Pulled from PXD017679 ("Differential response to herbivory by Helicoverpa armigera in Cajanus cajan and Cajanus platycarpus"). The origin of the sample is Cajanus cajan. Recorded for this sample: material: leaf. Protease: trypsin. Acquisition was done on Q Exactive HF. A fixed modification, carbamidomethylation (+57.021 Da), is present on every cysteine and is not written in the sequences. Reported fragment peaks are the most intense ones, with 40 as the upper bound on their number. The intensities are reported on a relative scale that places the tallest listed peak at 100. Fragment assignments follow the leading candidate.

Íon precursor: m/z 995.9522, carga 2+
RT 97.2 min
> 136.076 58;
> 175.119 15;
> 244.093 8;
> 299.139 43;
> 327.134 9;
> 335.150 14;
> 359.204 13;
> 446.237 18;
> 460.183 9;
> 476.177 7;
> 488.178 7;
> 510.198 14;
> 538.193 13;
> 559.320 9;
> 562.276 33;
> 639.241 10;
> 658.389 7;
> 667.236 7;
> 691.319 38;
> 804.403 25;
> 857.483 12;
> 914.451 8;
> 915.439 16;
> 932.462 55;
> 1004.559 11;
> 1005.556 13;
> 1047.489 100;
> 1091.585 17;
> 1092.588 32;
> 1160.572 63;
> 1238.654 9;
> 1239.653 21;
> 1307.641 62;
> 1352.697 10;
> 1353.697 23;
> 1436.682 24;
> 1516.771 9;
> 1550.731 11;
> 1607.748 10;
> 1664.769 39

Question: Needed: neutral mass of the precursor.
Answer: 1989.890 Da = 2 × (m/z − 1.00728).

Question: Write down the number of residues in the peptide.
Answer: 16 residues long.

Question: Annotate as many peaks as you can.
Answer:
y1	175.12
y2	335.15
y4	562.28
y5	691.32
y6	804.40
y7	932.46
y8	1047.49
y9	1160.57
y10	1307.64
y11	1436.68
y12	1550.73
y13	1607.75
y14	1664.77
b2	327.13
y7-H2O	914.45
y7-NH3	915.44
b5-NH3	538.19
b6-NH3	667.24
a2	299.14
int NE	244.09
imm Y	136.08

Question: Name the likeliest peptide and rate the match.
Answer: YYGGNEFIDQIENLCR, confident, 99%

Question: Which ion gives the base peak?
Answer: It is y8 at m/z 1047.489: the last 8 residues (DQIENLCR), charge 1+.